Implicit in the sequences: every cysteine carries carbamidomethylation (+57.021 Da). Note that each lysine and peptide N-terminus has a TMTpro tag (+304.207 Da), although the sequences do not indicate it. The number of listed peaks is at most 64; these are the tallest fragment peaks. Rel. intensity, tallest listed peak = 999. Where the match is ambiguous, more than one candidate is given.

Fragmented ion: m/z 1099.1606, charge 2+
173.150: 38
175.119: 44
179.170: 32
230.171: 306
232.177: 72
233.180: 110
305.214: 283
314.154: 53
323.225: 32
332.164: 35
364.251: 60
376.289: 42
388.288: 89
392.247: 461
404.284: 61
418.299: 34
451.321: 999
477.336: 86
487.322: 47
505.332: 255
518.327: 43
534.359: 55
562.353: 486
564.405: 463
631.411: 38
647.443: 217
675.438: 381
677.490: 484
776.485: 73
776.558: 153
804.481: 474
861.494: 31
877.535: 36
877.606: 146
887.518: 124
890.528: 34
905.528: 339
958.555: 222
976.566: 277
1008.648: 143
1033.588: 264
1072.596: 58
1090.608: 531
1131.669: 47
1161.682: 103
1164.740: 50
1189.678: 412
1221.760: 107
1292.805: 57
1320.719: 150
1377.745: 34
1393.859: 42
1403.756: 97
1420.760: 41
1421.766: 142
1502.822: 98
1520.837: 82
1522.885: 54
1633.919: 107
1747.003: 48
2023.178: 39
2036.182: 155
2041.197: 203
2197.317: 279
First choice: VNLTGTIQLLEM[Oxidation]IK (speculative) or VNLTGTIQLLEIM[Oxidation]K (speculative)
Marked peaks for the leading candidate: 451.321 (y1); 564.405 (y2); 404.284 (b1); 518.327 (b2); 631.411 (b3); 890.528 (b6); 1131.669 (b8); 1633.919 (b12); 1747.003 (b13); 647.443 (y3-CH4SO); 776.485 (y4-CH4SO); 376.289 (a1); 2197.317 (p); 305.214 (whole tag)

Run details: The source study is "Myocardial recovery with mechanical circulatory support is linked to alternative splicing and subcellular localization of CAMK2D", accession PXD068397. Material from Homo sapiens was analysed. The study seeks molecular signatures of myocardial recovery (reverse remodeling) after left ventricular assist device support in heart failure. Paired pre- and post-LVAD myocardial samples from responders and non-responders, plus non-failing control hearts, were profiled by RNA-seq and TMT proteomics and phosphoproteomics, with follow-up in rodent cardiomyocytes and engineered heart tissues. The proteins were cleaved with trypsin. Instrument = Q Exactive HF-X. Processing: isotope clusters collapsed and converted to charge 1; other peaks left as measured.